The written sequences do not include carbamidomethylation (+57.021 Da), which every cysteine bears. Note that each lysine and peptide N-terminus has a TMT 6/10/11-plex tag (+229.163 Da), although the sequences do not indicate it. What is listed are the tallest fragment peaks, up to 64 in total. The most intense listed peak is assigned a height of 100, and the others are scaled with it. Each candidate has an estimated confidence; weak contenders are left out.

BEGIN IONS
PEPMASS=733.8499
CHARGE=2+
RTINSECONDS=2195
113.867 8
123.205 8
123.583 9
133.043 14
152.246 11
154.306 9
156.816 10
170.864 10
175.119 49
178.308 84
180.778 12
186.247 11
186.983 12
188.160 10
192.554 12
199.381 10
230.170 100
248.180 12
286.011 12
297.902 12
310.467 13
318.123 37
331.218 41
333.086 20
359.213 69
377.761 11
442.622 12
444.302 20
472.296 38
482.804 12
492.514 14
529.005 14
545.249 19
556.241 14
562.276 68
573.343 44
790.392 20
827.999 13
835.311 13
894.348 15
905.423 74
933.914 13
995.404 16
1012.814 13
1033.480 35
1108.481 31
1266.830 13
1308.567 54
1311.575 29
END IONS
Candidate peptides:
- ELTCGDQVCR: 99%
Mods: only the fixed ones
Elemental formula: C55[13C]4H100N17[15N]O21S2
Bond coverage: 7 of 9
From protein: Retinol-binding protein 2 (Rbp2, Q08652)
Organism: Mus musculus
Residues the ladder does not order: C4-G5, V8-C9
Peak assignments: {"y_1": 175.119, "y_4": 562.276, "y_7": 894.348, "y_8": 995.404, "y_9": 1108.481, "b_1": 359.213, "b_2": 472.296, "b_3": 573.343, "b_5": 790.392, "b_6": 905.423, "b_7": 1033.480, "y_2-NH3": 318.123, "y_4-NH3": 545.249, "a_1": 331.218, "a_2": 444.302, "int CGD": 333.086, "C(cam) immonium": 133.043, "cleaved tag": 230.170}

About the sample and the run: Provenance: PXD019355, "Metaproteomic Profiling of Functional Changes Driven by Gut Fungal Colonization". The specimen is from Mus musculus. Conditions of this sample: material: jejunal tissue. Digestion: trypsin. MS/MS on Orbitrap Fusion Lumos, fragmentation by HCD.